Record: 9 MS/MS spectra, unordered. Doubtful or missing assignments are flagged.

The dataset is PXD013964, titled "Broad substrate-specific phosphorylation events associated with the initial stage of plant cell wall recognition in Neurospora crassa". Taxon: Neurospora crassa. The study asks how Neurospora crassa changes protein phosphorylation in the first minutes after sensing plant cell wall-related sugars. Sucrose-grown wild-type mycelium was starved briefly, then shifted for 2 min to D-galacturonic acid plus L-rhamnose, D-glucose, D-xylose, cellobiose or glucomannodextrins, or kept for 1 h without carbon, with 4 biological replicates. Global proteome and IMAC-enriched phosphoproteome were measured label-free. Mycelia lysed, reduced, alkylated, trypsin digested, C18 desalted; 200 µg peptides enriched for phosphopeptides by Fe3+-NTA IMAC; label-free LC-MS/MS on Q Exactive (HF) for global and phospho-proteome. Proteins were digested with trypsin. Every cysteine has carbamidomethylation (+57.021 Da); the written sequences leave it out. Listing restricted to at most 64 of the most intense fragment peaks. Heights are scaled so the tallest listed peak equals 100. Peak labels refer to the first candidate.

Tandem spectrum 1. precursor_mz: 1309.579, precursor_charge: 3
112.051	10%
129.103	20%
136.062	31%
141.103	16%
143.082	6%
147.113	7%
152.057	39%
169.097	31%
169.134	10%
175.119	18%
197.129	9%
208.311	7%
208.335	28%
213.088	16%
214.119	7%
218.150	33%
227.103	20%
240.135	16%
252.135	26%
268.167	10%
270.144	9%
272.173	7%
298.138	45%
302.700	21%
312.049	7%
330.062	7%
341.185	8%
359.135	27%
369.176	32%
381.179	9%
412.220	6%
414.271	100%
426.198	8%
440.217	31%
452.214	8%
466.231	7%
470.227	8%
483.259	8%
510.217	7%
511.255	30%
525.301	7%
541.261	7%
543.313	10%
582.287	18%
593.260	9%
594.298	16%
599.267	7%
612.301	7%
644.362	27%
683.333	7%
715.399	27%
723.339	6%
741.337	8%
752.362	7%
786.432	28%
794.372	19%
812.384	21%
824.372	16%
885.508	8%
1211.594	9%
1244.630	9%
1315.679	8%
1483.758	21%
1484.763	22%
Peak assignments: 147.113 -> y1+ +K; 218.150 -> y2+ +A; 414.271 -> y4+ +PV; 543.313 -> y5+ +E; 644.362 -> y6+ +T; 715.399 -> y7+ +A; 786.432 -> y8+ +A; 885.508 -> y9+ +V; 1244.630 -> y12+ +TEE; 1315.679 -> y13+ +A; 1483.758 -> y15+ +PA; 169.097 -> b2+ +AP; 298.138 -> b3+ +E; 369.176 -> b4+ +A; 440.217 -> b5+ +A; 511.255 -> b6+ +A; 582.287 -> b7+ +A; 683.333 -> b8+ +T; 812.384 -> b9+ +E; 129.103 -> y1-H2O+; 525.301 -> y5-H2O+; 824.372 -> y16-NH3++; 794.372 -> b9-H2O+; 141.103 -> a2+; 270.144 -> a3+; 412.220 -> a5+; 483.259 -> a6+; 143.082 -> int AA; 169.134 -> int PV-CO; 197.129 -> int PV; 214.119 -> int AAA; 227.103 -> int PE; 240.135 -> int PAA; 268.167 -> int PVA; 470.227 -> int PATEA; 541.261 -> int PATEAA; 599.267 -> int PAATEE; 1484.763 -> y15+ iso1
Call: APEAAAATEPATEAAAET(+79.97)PATEET(+79.97)PAATEEVAATEPVAK via the M+2 peak
Estimated confidence: likely
Lower-ranked matches: APEAAAATEPATEAAAET(+79.97)PAT(+79.97)EETPAATEEVAATEPVAK via the M+2 peak (long shot); APEAAAATEPATEAAAETPAT(+79.97)EET(+79.97)PAATEEVAATEPVAK via the M+2 peak (long shot); APEAAAATEPAT(+79.97)EAAAETPATEET(+79.97)PAATEEVAATEPVAK via the M+2 peak (long shot)
Too few site-determining ions to place the modification firmly.

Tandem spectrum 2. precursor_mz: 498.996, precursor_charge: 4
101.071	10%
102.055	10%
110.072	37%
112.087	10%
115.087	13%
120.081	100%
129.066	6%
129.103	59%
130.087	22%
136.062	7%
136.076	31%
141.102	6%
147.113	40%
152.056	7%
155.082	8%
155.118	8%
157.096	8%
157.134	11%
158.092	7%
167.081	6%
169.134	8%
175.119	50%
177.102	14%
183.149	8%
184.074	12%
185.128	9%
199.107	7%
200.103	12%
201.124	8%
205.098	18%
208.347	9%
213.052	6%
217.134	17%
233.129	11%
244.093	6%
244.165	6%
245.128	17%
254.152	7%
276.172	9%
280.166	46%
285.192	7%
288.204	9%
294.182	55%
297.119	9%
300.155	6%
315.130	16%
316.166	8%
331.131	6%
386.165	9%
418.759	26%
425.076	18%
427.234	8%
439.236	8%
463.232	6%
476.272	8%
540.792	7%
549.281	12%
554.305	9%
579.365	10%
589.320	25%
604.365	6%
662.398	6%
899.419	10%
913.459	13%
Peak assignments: 175.119 -> y1+ +R; 288.204 -> y2+ +L; 579.365 -> y5+ +PPP; 418.759 -> y7++ +TR; 476.272 -> y8++ +D; 540.792 -> y9++ +E; 589.320 -> y10++ +P; 158.092 -> y1-NH3+; 199.107 -> b2-NH3+; 102.055 -> imm(E); 112.087 -> imm(R-NH3); 136.076 -> imm(Y)
Call: SKS(+79.97)TAPYPEDTRPPPLR via the M+1 peak
Estimated confidence: long shot
Lower-ranked matches: SKST(+79.97)APYPEDTRPPPLR via the M+1 peak (long shot); S(+79.97)KSTAPYPEDTRPPPLR via the M+1 peak (long shot); SKSTAPY(+79.97)PEDTRPPPLR via the M+1 peak (long shot)
Too few site-determining ions to place the modification firmly.

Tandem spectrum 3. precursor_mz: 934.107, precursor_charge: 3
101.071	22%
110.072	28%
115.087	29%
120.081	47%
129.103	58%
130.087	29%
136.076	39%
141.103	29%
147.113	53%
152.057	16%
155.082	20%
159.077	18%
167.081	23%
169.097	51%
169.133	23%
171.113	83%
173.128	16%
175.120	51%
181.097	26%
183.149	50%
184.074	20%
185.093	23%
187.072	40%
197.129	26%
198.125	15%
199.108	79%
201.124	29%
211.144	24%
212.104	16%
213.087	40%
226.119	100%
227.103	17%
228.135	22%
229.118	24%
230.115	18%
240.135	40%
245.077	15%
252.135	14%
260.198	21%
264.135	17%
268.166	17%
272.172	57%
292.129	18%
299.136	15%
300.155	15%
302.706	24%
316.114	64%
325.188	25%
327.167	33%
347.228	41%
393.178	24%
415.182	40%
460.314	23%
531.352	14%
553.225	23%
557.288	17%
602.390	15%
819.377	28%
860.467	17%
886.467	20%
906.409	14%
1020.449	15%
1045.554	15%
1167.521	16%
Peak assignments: 147.113 -> y1+ +K; 260.198 -> y2+ +L; 347.228 -> y3+ +S; 460.314 -> y4+ +L; 531.352 -> y5+ +A; 602.390 -> y6+ +A; 860.467 -> y8+ +EE; 1045.554 -> y10+ +NA; 129.103 -> y1-H2O+; 130.087 -> y1-NH3+
Call: STPT(+79.97)PAASGTAT(+79.97)PIVELNAEEAALSLK via the M+1 peak
Estimated confidence: long shot
Lower-ranked matches: ST(+79.97)PT(+79.97)PAASGTATPIVELNAEEAALSLK via the M+1 peak (long shot); S(+79.97)T(+79.97)PTPAASGTATPIVELNAEEAALSLK via the M+1 peak (long shot); S(+79.97)TPT(+79.97)PAASGTATPIVELNAEEAALSLK via the M+1 peak (long shot)
Too few site-determining ions to place the modification firmly.

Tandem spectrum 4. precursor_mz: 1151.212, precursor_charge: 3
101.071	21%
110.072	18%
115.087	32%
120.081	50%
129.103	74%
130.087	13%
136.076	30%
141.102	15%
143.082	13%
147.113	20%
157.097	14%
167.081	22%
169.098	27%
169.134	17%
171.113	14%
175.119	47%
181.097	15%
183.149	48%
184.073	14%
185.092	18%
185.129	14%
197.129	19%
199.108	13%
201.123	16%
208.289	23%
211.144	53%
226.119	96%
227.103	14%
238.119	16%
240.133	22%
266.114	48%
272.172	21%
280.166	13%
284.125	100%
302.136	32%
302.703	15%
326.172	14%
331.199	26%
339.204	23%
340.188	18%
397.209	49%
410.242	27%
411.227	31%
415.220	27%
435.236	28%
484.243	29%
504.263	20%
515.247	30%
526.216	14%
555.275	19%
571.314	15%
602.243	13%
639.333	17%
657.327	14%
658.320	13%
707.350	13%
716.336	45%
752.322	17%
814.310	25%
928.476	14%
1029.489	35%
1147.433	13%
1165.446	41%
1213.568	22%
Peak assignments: 175.119 -> y1+ +R; 435.236 -> y3+ +PY; 602.243 -> y4+ +S(+79.97); 814.310 -> y6+ +PD; 199.108 -> b2+ +TP; 484.243 -> b5+ +SPT; 1165.446 -> b10+; 504.263 -> y4-H3PO4+; 716.336 -> y6-H3PO4+; 181.097 -> b2-H2O+; 1147.433 -> b10-H2O+; 171.113 -> a2+; 339.204 -> int PQI; 340.188 -> int PIE; 410.242 -> int PQIA; 411.227 -> int PIEA; 639.333 -> int PIEAVE; 101.071 -> imm(Q); 136.076 -> imm(Y)
Call: TPSPTEES(+79.97)QQPQIAIVPIEAVEIVPDS(+79.97)PYR via the M+1 peak
Estimated confidence: long shot
Lower-ranked matches: T(+79.97)PSPTEESQQPQIAIVPIEAVEIVPDS(+79.97)PYR via the M+1 peak (long shot); TPS(+79.97)PTEESQQPQIAIVPIEAVEIVPDS(+79.97)PYR via the M+1 peak (long shot); TPSPT(+79.97)EESQQPQIAIVPIEAVEIVPDS(+79.97)PYR via the M+1 peak (long shot)
Too few site-determining ions to place the modification firmly.

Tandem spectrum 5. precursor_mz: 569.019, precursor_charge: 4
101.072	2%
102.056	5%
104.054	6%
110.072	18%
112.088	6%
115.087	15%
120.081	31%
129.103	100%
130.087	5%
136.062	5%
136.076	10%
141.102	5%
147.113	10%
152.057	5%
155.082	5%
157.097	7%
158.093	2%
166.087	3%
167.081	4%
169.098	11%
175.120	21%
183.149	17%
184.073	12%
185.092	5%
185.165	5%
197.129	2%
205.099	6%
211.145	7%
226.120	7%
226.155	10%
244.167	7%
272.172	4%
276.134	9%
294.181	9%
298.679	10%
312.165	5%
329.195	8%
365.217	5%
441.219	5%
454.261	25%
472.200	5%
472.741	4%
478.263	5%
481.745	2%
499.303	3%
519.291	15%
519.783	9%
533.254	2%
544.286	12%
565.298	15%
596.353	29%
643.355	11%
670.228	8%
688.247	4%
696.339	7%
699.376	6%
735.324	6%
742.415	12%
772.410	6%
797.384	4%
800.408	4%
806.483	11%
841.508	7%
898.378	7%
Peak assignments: 175.120 -> y1+ +R; 478.263 -> y4+ +TTT; 565.298 -> y5+ +S; 696.339 -> y6+ +M; 797.384 -> y7+ +T; 158.093 -> y1-NH3+; 211.145 -> b2-NH3+; 104.054 -> imm(M); 112.088 -> imm(R-NH3)
Call: VKPKPMCPAS(+79.97)PTTTMSTTTR via the M+1 peak
Estimated confidence: likely
Lower-ranked matches: VKPKPMCPASPT(+79.97)TTMSTTTR via the M+1 peak (long shot); VKPKPMCPASPTT(+79.97)TMSTTTR via the M+1 peak (long shot)
Too few site-determining ions to place the modification firmly.

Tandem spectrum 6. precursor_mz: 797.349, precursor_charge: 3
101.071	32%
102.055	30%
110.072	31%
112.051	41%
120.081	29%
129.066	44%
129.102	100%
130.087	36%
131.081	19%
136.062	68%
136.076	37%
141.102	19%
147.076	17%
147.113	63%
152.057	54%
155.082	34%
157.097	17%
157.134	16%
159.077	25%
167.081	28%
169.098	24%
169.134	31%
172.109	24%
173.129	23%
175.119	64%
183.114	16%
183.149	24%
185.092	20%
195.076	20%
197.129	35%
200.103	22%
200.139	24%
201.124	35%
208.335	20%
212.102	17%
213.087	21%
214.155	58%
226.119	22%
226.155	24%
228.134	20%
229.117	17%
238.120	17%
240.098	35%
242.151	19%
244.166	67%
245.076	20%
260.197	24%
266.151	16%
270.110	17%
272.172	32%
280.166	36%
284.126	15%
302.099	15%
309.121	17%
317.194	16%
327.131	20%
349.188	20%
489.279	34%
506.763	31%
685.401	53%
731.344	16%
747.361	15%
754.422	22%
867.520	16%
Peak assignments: 175.119 -> y1+ +R; 317.194 -> y3+ +AA; 489.279 -> y5+ +TA; 685.401 -> y7+ +PV; 200.103 -> b2+ +QA; 754.422 -> y8-H3PO4+; 270.110 -> b3-NH3+; 101.071 -> a1+; 172.109 -> a2+
Call: QASASDADVSDIS(+79.97)PLS(+79.97)PVTAAAR via the M+1 peak
Estimated confidence: toss-up
Lower-ranked matches: QASAS(+79.97)DADVSDISPLS(+79.97)PVTAAAR via the M+1 peak (long shot); QASASDADVS(+79.97)DISPLS(+79.97)PVTAAAR via the M+1 peak (long shot)
Too few site-determining ions to place the modification firmly.

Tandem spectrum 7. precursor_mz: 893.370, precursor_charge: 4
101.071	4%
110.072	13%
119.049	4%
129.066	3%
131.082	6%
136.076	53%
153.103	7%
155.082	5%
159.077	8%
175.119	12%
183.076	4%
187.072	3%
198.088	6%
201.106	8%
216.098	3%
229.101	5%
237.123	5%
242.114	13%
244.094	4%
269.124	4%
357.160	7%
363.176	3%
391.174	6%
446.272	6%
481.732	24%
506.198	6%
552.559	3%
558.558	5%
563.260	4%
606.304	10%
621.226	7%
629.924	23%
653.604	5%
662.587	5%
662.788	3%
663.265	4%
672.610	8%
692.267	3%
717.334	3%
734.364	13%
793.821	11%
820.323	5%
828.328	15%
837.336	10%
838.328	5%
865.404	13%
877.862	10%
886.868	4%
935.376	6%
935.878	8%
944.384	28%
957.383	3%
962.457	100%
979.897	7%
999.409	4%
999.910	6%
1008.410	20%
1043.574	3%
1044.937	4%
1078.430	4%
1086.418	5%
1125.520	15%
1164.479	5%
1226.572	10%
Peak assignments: none
Call: not identified

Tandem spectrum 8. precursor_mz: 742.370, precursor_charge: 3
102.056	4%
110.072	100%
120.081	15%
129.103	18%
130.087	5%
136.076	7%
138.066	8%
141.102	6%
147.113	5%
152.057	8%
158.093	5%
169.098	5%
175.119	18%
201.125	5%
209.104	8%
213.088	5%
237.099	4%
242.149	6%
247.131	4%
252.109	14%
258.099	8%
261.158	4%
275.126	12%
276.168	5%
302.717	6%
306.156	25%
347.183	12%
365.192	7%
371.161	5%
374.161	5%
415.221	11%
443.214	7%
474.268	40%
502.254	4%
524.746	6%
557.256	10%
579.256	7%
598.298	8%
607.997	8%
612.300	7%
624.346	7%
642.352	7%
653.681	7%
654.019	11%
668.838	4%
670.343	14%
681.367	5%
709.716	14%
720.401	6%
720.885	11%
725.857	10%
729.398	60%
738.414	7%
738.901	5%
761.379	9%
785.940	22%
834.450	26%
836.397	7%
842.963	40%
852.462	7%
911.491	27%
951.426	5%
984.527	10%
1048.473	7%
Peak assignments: 175.119 -> y1+ +R; 276.168 -> y2+ +T; 474.268 -> y4+ +PT; 169.098 -> b2+ +PA; 306.156 -> b3+ +H; 443.214 -> b4+ +H; 557.256 -> b5+ +N; 670.343 -> b6+ +L; 158.093 -> y1-NH3+; 834.450 -> y8-H3PO4+; 729.398 -> y14-H3PO4++; 785.940 -> y15-H3PO4++; 842.963 -> y16-H3PO4++; 911.491 -> y17-H3PO4++; 141.102 -> a2+; 415.221 -> a4+; 642.352 -> a6+; 709.716 -> precursor-H3PO4+++; 209.104 -> int AH; 247.131 -> int HH-CO; 252.109 -> int HN; 275.126 -> int HH; 365.192 -> int HNL; 502.254 -> int HHNL; 624.346 -> int PPVSSR; 110.072 -> imm(H)
Call: PAHHNLPPVSSRPPPS(+79.97)PTTR
Estimated confidence: likely
Lower-ranked matches: PAHHNLPPVSS(+79.97)RPPPSPTTR (long shot); PAHHNLPPVS(+79.97)SRPPPSPTTR (long shot)
Too few site-determining ions to place the modification firmly.

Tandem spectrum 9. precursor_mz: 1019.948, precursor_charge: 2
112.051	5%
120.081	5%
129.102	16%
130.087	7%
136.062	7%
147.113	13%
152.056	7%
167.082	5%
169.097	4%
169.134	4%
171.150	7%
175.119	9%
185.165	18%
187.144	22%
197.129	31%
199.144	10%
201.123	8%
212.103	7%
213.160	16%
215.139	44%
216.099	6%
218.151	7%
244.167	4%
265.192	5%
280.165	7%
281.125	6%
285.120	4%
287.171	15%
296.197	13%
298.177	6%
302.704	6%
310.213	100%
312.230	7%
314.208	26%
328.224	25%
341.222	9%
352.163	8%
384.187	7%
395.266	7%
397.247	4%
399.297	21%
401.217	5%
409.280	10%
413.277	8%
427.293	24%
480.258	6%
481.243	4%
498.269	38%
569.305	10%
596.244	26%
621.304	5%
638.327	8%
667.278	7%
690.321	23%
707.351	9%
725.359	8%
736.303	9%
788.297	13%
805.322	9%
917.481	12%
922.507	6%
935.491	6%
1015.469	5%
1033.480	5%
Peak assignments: 147.113 -> y1+ +K; 218.151 -> y2+ +A; 596.244 -> y5+ +PNS(+79.97); 667.278 -> y6+ +A; 215.139 -> b2+ +LT; 328.224 -> b3+ +L; 427.293 -> b4+ +V; 129.102 -> y1-H2O+; 130.087 -> y1-NH3+; 201.123 -> y2-NH3+; 287.171 -> y3-H3PO4+; 401.217 -> y4-H3PO4+; 498.269 -> y5-H3PO4+; 569.305 -> y6-H3PO4+; 736.303 -> y7-H3PO4+; 1033.480 -> y10-H3PO4+; 197.129 -> b2-H2O+; 310.213 -> b3-H2O+; 409.280 -> b4-H2O+; 187.144 -> a2+; 399.297 -> a4+; 169.097 -> int AP; 171.150 -> int VV-CO; 185.165 -> int LV-CO; 199.144 -> int VV; 212.103 -> int PN; 213.160 -> int LV; 216.099 -> int TN; 280.165 -> int PLS-H2O; 296.197 -> int TLV-H2O; 298.177 -> int PLS; 312.230 -> int LVV; 314.208 -> int TLV; 413.277 -> int TLVV
Call: LTLVVTNS(+79.97)PLSS(+79.97)APNS(+79.97)AK
Estimated confidence: likely
Lower-ranked matches: LTLVVTNS(+79.97)PLS(+79.97)SAPNS(+79.97)AK (long shot); LTLVVT(+79.97)NSPLSS(+79.97)APNS(+79.97)AK (long shot)
Too few site-determining ions to place the modification firmly.